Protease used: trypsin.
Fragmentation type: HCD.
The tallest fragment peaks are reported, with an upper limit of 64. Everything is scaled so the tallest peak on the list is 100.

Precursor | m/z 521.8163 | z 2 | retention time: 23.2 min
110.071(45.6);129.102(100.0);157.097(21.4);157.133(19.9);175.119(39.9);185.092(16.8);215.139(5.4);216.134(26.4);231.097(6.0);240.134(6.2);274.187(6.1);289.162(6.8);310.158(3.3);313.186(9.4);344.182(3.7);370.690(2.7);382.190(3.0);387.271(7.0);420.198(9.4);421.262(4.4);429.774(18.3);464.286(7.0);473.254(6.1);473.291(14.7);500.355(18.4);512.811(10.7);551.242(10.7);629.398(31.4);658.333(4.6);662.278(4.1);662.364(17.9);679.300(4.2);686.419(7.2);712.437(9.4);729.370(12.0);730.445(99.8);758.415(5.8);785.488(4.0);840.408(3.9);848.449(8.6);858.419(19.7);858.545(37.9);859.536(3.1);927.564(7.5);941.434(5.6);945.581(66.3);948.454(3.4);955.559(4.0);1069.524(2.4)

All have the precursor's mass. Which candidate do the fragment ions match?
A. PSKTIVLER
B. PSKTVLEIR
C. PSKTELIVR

(C)

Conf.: confident, 99%
Fragment ions:
- a(2), 157.097
- y(1), 175.119
- b(2), 185.092
- int(SK), 216.134
- int(TE), 231.097
- y(2), 274.187
- b(3), 313.186
- int(TEL), 344.182
- y(3), 387.271
- y(7)-17(2+), 421.262
- y(7)(2+), 429.774
- y(8)-18(2+), 464.286
- y(8)(2+), 473.291
- y(4), 500.355
- p-18(2+), 512.811
- y(5), 629.398
- y(6)-18, 712.437
- y(6), 730.445
- y(7), 858.545
- y(8)-18, 927.564
- y(8), 945.581